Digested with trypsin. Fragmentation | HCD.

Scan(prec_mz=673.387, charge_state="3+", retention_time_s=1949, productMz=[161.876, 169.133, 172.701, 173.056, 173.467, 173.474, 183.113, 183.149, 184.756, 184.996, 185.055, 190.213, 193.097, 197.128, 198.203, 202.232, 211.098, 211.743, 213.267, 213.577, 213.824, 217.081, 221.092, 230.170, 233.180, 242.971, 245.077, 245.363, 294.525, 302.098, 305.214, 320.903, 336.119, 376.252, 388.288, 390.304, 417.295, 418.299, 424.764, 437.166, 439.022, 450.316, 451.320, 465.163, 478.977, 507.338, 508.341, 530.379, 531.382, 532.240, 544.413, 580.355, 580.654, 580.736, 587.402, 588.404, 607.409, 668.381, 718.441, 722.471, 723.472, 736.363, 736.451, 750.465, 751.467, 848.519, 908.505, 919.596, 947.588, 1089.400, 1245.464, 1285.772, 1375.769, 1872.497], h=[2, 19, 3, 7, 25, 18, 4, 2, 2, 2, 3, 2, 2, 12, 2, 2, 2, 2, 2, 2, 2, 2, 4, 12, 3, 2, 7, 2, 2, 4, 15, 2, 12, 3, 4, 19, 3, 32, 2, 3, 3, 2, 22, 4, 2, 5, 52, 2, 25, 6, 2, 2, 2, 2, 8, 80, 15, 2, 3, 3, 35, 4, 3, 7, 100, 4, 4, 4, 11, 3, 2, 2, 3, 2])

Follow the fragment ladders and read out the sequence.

The neutral mass of the precursor (m/z 673.387, 3+) is 2017.139 Da.

Starting from water plus a proton (19.018), the y series reads from the C-terminus:
y1 451.320: +432.302 = K(+304.21)
y2 508.341: +57.021 = G
y3 607.409: +99.068 = V
y4 736.451: +129.042 = E
y6 908.505: +172.054 = a gap that fits D + G (order open)
MH+ exceeds the last y ion by 1109.64, corresponding to a gap, not read here

Starting from a proton (1.007), the b series reads from the N-terminus:
b1 418.299: +417.292 = L/I with the terminal +304.21
b2 531.382: +113.083 = L/I
b3 588.404: +57.022 = G
b4 751.467: +163.063 = Y
b5 848.519: +97.052 = P
b6 947.588: +99.069 = V

The complement of y 908.505 lies 163.06 from b 947.588: Y

The steps fix (+304.21)-LLGYPVY(172.054 Da)EVGK(+304.21), where a mass stands for residues that they leave open. L stands for leucine or isoleucine, which have the same mass.

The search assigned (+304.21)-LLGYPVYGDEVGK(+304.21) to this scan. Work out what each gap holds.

The gap of 172.054 is GD, calculated 172.048.
The peptide's calculated mass is 2017.135 Da.

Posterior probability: 0.99
Marked peaks: b4 751.467; b3 588.404; y2 508.341; a4 723.472; b1 418.299; b2 531.382; y1 451.320; internal PV-CO 169.133; a1 390.304; y3 607.409; cleaved tag 305.214; internal YGD 336.119; internal PV 197.128; b6 947.588; internal DE 245.077; internal GD 173.056; internal PVYGD 532.240; y6 908.505; internal GDE 302.098; internal YGDE 465.163; a6 919.596; b5 848.519; internal GY 221.092; y4 736.451; y4-H2O 718.441; internal DE-CO 217.081; internal GY-CO 193.097